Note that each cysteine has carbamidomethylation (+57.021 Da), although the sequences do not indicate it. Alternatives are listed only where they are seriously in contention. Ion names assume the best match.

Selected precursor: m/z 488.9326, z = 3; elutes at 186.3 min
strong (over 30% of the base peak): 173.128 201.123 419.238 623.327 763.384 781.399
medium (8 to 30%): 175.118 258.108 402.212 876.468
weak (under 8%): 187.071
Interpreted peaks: 175.118 y1 +R; 419.238 y3 +PF; 623.327 y5 +GF; 781.399 y7 +GT; 201.123 b2 +SL; 402.212 y3-NH3; 763.384 y7-H2O; 876.468 y8-H2O; 173.128 a2; 187.071 int. EG; 258.108 int. EGA
Rank 1: SLEGALLGTGFPFR
Confidence in the match: fairly high
Runners-up: -
Chemical formula: C68H105N17O19 | Precursor mass error: -0.9 ppm | Intensity explained: 100% | From protein: Nus factor SuhB (suhB, Q9HXI4) | Location: 149-162 | Precursor neutral mass: 1463.776 Da

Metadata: The sample derives from Pseudomonas aeruginosa PAO1. Recorded for this sample: material: cells; medium: M9 minimal medium; time: 16 h (mid-log phase). The sample was digested using trypsin. These spectra were measured on Q Exactive.